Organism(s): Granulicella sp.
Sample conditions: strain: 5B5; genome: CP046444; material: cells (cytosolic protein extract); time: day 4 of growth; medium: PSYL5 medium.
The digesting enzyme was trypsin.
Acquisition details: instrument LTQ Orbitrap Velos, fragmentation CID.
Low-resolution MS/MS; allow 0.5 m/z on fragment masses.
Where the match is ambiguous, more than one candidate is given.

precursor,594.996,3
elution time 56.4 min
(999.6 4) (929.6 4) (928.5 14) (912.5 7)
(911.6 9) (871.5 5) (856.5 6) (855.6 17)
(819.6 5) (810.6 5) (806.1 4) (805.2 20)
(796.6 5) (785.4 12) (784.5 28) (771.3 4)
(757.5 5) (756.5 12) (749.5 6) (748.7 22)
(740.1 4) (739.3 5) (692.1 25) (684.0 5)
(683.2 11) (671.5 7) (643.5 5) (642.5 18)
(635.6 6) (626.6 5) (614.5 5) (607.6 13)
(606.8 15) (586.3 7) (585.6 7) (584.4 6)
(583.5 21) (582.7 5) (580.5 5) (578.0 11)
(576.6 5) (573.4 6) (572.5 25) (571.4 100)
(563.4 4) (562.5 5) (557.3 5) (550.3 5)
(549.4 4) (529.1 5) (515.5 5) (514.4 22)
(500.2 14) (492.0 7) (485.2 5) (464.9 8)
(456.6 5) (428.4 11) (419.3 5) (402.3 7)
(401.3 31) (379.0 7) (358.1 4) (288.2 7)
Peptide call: KQLDEGLAGDNAGLLLR (confident, 99%)
Molecular formula: C76H131N23O26 | Monoisotopic mass: 1781.9636 Da | Intensity explained: 67% | Backbone bonds with an ion: 12 of 16 | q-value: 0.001 | Measured neutral mass: 1781.966 Da | Residues the ladder does not order: K1-E5
Peak assignments:
(999.6 4)[y10+] (929.6 4)[y9+ M+1] (928.5 14)[y9+] (912.5 7)[n/a]
(911.6 9)[n/a] (871.5 5)[y8+] (856.5 6)[b8+ M+1] (855.6 17)[b8+]
(819.6 5)[n/a] (810.6 5)[n/a] (806.1 4)[n/a] (805.2 20)[b16++]
(796.6 5)[n/a] (785.4 12)[b7+ M+1] (784.5 28)[b7+] (771.3 4)[n/a]
(757.5 5)[y7+ M+1] (756.5 12)[y7+] (749.5 6)[n/a] (748.7 22)[b15++]
(740.1 4)[n/a] (739.3 5)[n/a] (692.1 25)[b14++] (684.0 5)[n/a]
(683.2 11)[n/a] (671.5 7)[b6+] (643.5 5)[y6+ M+1] (642.5 18)[y6+]
(635.6 6)[n/a] (626.6 5)[n/a] (614.5 5)[b5+] (607.6 13)[n/a]
(606.8 15)[b12++] (586.3 7)[n/a] (585.6 7)[n/a] (584.4 6)[n/a]
(583.5 21)[n/a] (582.7 5)[n/a] (580.5 5)[n/a] (578.0 11)[n/a]
(576.6 5)[n/a] (573.4 6)[n/a] (572.5 25)[y5+ M+1] (571.4 100)[y5+]
(563.4 4)[n/a] (562.5 5)[n/a] (557.3 5)[n/a] (550.3 5)[n/a]
(549.4 4)[n/a] (529.1 5)[n/a] (515.5 5)[y4+ M+1] (514.4 22)[y4+]
(500.2 14)[y10++] (492.0 7)[n/a] (485.2 5)[n/a] (464.9 8)[y9++]
(456.6 5)[n/a] (428.4 11)[b8++] (419.3 5)[n/a] (402.3 7)[y3+ M+1]
(401.3 31)[y3+] (379.0 7)[n/a] (358.1 4)[n/a] (288.2 7)[y2+]